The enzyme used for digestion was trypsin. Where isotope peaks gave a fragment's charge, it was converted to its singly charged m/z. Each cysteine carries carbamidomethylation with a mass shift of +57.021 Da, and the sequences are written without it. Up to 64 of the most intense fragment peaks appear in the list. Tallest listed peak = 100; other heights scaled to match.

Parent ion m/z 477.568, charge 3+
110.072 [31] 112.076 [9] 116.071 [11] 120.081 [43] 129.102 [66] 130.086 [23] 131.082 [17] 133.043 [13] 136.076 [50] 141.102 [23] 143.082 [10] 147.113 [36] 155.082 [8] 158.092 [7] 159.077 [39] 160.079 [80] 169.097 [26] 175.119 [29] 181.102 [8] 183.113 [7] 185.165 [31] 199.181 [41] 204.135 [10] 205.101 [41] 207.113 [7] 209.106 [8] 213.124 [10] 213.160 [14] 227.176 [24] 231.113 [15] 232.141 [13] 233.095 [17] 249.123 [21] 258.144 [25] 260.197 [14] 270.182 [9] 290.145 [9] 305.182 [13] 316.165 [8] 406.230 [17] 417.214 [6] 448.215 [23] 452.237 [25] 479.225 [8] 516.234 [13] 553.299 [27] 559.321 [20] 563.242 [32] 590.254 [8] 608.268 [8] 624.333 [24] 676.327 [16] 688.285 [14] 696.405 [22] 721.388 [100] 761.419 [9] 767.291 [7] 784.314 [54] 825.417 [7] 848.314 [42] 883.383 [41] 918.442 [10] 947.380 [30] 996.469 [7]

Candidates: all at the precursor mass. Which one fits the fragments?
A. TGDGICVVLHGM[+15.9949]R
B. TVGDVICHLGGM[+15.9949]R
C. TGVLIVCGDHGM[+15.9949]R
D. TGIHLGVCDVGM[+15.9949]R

Final answer: C, TGVLIVCGDHGM[+15.9949]R. Series b and y, matched ions: 3 for A, 2 for B, 7 for C and 2 for D.

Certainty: 0.99
Ions assigned: 110.07 is immonium H; 131.08 is a_2; 133.04 is immonium C(cam); 158.09 is y_1-NH3; 159.08 is b_2; 175.12 is y_1; 258.14 is b_3; 452.24 is y_4-CH4SO; 516.23 is y_4; 688.29 is y_6; 784.31 is y_7-CH4SO; 848.31 is y_7; 883.38 is y_8-CH4SO; 947.38 is y_8; 996.47 is y_9-CH4SO